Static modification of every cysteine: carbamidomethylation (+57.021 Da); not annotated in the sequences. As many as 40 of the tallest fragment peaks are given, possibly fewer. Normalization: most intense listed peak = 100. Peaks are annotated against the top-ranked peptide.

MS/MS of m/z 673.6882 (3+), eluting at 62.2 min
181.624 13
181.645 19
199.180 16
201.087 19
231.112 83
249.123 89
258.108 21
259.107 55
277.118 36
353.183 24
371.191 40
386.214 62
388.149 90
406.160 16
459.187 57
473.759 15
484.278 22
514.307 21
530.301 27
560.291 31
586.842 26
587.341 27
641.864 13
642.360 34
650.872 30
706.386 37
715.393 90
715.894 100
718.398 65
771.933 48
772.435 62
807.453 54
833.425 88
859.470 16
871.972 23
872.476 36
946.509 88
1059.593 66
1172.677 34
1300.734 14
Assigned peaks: y3 +PNR at 386.214; y4 +K at 514.307; y6 +GF at 718.398; y7 +D at 833.425; y8 +I at 946.509; y8^2+ at 473.759; y9 +L at 1059.593; y9^2+ at 530.301; y10 +L at 1172.677; y10^2+ at 586.842; y11 +Q at 1300.734; y11^2+ at 650.872; y12^2+ +E at 715.393; y13^2+ +I at 771.933; y14^2+ +A at 807.453; y15^2+ +E at 871.972; b2 +EF at 277.118; b3 +E at 406.160; y11-18^2+ at 641.864; y11-17^2+ at 642.360; y12-18^2+ at 706.386; b2-18 at 259.107; b3-18 at 388.149; b4-18 at 459.187; a2 at 249.123; internal EA at 201.087; internal EQ at 258.108; internal IEQ-18 at 353.183; internal IEQ at 371.191; internal IEQL at 484.278; y10^2+ M+1 at 587.341; y12^2+ M+1 at 715.894; y13^2+ M+1 at 772.435; y15^2+ M+1 at 872.476
Ranking:
* EFEAIEQLLIDGFKPNR (99%)
Molecular formula: C92H143N23O28; Calculated monoisotopic mass: 2018.0473 Da; Backbone bonds with an ion: 12 of 16; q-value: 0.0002; Taxon: Saccharomyces cerevisiae

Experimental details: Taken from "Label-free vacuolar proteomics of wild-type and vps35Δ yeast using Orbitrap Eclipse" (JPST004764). The sample was obtained from Saccharomyces cerevisiae. Experimental condition: strain: BY4741; material: isolated vacuoles; genotype: wild type; time: stationary phase. Proteins were cut into peptides with trypsin. Mass spectrometer Orbitrap Eclipse, fragmentation HCD.